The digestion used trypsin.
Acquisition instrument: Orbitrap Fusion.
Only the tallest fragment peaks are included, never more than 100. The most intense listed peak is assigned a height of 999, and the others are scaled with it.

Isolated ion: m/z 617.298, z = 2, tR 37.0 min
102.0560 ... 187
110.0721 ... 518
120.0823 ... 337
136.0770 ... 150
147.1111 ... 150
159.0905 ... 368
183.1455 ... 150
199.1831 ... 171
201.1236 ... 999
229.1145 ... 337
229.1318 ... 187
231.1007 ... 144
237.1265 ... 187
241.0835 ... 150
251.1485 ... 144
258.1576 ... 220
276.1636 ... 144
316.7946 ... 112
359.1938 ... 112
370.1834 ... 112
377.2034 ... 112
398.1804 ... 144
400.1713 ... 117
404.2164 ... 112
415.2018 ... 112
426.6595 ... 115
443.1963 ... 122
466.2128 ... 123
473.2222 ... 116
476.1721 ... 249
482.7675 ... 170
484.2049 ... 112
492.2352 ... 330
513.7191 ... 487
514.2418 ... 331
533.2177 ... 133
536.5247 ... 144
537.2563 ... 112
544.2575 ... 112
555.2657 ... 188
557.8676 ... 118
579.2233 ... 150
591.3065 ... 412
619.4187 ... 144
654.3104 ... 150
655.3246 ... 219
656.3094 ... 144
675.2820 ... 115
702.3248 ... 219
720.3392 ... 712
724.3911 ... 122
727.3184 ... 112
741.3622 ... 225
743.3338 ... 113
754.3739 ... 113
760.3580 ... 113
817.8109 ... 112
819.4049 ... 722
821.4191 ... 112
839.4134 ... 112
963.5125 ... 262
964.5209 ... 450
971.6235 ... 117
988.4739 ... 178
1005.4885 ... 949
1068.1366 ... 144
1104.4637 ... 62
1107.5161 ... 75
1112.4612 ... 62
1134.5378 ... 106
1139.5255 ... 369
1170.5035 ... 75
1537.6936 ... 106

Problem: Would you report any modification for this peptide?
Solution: No, none.

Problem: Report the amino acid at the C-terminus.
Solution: Lysine, written K.

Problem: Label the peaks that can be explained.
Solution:
mz,ion
201.1236,a2
1005.4885,y8
819.4049,y7
720.3392,y6
591.3065,y5
159.0905,immonium W
229.1145,b2
492.2352,y4
702.3248,y6-H2O
102.0560,immonium E
988.4739,y8-NH3
147.1111,y1
359.1938,y3-H2O
377.2034,y3
415.2018,b3
1134.5378,y9

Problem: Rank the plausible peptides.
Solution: VEWVEVDTEK
Reliability: very strong, 99%
Competing matches: none

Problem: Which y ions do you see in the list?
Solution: y1, y3, y4, y5, y6, y7, y8 and y9.

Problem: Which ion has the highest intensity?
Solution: What appears at m/z 201.1236 is a2, namely the first 2 residues (VE), charge 1+, minus CO.